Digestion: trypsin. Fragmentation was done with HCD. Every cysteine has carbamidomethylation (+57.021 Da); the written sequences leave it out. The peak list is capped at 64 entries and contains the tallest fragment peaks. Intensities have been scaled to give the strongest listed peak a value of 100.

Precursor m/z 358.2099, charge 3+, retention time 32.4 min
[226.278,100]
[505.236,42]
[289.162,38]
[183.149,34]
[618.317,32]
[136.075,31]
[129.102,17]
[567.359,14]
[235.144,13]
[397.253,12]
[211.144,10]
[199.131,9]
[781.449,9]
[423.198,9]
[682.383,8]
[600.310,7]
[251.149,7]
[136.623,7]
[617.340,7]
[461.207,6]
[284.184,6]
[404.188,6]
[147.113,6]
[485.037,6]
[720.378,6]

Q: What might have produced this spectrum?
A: KYVDGIHLK
Probability: 0.99

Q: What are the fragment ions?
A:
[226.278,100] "n/a"
[505.236,42] "n/a"
[289.162,38] "n/a"
[183.149,34] "n/a"
[618.317,32] "n/a"
[136.075,31] "imm Y"
[129.102,17] "y1-H2O"
[567.359,14] "y5"
[235.144,13] "n/a"
[397.253,12] "y3"
[211.144,10] "n/a"
[199.131,9] "y3^2"
[781.449,9] "y7"
[423.198,9] "internal DGIH"
[682.383,8] "y6"
[600.310,7] "n/a"
[251.149,7] "n/a"
[136.623,7] "n/a"
[617.340,7] "n/a"
[461.207,6] "n/a"
[284.184,6] "y5^2"
[404.188,6] "n/a"
[147.113,6] "y1"
[485.037,6] "n/a"
[720.378,6] "n/a"

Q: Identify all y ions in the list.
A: y1, y3, y5, y6 and y7.